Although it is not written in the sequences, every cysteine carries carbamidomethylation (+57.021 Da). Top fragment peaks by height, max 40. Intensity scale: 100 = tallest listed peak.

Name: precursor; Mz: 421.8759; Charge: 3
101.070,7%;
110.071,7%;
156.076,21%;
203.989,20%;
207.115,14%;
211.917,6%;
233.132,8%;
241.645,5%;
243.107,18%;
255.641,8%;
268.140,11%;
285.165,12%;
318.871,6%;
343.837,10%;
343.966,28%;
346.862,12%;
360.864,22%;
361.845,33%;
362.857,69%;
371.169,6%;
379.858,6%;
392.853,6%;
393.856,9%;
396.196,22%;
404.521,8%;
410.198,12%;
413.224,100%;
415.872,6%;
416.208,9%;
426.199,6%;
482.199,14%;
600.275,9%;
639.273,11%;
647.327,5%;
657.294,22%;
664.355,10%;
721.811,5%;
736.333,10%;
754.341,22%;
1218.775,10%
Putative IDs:
  QRQPPGTQQSH [0.99]
Modified residues: none
Matched intensity: 56%
Protein: Protein DDI1 homolog 2 (DDI2, Q5TDH0)
Protein positions: 109-119
Species: Homo sapiens
Measured neutral mass: 1262.606 Da
Stretches of unproven order: Q1-R2, T7-Q8
Annotated peaks:
b3	413.224
y7	754.341
b3-NH3	396.196
y6	657.294
y1	156.076
y2	243.107
y4-NH3	482.199
b3++	207.115
b2	285.165
b2-NH3	268.140
y6-H2O	639.273
b6	664.355
y7-H2O	736.333
parent-NH3+++	416.208
y5	600.275
b4++	255.641
a1	101.070
H immonium	110.071
y8++	426.199
y3	371.169
parent-H2O+++	415.872
b6-NH3	647.327

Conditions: The sample was taken from Homo sapiens. The fragments were produced by HCD.